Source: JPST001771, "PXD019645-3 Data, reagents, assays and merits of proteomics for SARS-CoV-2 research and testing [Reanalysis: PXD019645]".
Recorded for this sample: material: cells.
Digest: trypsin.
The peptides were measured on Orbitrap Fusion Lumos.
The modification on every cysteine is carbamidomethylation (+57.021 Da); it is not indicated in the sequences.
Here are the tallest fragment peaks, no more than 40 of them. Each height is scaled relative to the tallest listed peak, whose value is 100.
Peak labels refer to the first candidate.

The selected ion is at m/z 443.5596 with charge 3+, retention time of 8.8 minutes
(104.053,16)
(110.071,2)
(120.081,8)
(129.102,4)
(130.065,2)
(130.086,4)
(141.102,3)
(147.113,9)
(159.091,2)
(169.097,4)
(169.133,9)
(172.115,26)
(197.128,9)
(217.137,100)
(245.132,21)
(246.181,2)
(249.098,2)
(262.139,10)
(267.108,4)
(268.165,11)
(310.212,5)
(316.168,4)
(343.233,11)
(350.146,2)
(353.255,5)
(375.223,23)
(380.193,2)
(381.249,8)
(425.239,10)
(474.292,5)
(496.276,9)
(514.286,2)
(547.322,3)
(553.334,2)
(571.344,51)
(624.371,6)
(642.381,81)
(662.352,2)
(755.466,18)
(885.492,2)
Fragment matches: 110.071 (H immonium); 120.081 (F immonium); 129.102 (y1-H2O+); 130.086 (y1-NH3+); 147.113 (y1+); 159.091 (W immonium); 246.181 (y2+); 343.233 (y3+); 380.193 (b3+); 547.322 (y5+); 662.352 (y6+)
Possible sequences: {"IEHTWDGFPVK": "90%"}
Modifications: none; Chemical formula: C63H89N15O17; Error: +0.7 ppm; Explained intensity: 10%; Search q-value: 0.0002; Observed mass: 1327.657 Da; Residues whose order the peaks leave open: I1-H3, T4-W5, G7-F8